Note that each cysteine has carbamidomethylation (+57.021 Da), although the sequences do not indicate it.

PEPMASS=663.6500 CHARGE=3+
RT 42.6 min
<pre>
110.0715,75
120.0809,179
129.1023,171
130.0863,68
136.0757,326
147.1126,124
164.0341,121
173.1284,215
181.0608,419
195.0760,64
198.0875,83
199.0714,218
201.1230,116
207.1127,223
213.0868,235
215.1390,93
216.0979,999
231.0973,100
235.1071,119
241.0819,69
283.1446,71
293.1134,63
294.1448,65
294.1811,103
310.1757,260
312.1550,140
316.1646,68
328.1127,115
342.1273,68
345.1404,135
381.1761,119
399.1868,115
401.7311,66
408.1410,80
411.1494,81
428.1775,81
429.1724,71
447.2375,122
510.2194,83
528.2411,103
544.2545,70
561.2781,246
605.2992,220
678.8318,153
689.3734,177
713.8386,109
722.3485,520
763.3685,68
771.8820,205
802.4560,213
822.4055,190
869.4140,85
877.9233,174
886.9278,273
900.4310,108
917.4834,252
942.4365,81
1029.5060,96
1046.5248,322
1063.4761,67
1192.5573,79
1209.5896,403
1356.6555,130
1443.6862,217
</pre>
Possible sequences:
  SQETVSFYEDLKNHYK via the M+1 peak (confidence 0.90)
Modifications: none; Molecular formula: C89H130N22O30; Monoisotopic mass: 1986.9323 Da; Explained intensity: 79%; Cleavages seen: 14 of 15; Protein: Multiple inositol polyphosphate phosphatase 1 (MINPP1, Q9UNW1)
Ions assigned:
<pre>
110.0715,75 = imm. H
120.0809,179 = imm. F
129.1023,171 = y1-H2O
130.0863,68 = y1-NH3
136.0757,326 = imm. Y
147.1126,124 = y1
164.0341,121 = unassigned
173.1284,215 = internal-TV-CO
181.0608,419 = unassigned
195.0760,64 = unassigned
198.0875,83 = b2-H2O
199.0714,218 = b2-NH3
201.1230,116 = internal-TV
207.1127,223 = internal-SF-CO
213.0868,235 = internal-ET-H2O
215.1390,93 = unassigned
216.0979,999 = b2
231.0973,100 = internal-ET
235.1071,119 = internal-SF
241.0819,69 = unassigned
283.1446,71 = unassigned
293.1134,63 = internal-YE
294.1448,65 = unassigned
294.1811,103 = unassigned
310.1757,260 = y2
312.1550,140 = unassigned
316.1646,68 = unassigned
328.1127,115 = b3-NH3
342.1273,68 = unassigned
345.1404,135 = b3
381.1761,119 = unassigned
399.1868,115 = unassigned
401.7311,66 = y6 2+
408.1410,80 = internal-YED
411.1494,81 = unassigned
428.1775,81 = b4-H2O
429.1724,71 = unassigned
447.2375,122 = y3
510.2194,83 = unassigned
528.2411,103 = unassigned
544.2545,70 = y4-NH3
561.2781,246 = y4
605.2992,220 = y9 2+
678.8318,153 = y10 2+
689.3734,177 = y5
713.8386,109 = y11-NH3 2+
722.3485,520 = y11 2+
763.3685,68 = y12-NH3 2+
771.8820,205 = y12 2+
802.4560,213 = y6
822.4055,190 = y13 2+
869.4140,85 = unassigned
877.9233,174 = y14-H2O 2+
886.9278,273 = y14 2+
900.4310,108 = unassigned
917.4834,252 = y7
942.4365,81 = unassigned
1029.5060,96 = y8-NH3
1046.5248,322 = y8
1063.4761,67 = unassigned
1192.5573,79 = y9-NH3
1209.5896,403 = y9
1356.6555,130 = y10
1443.6862,217 = y11
</pre>

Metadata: Origin (species): Homo sapiens. These are HCD spectra.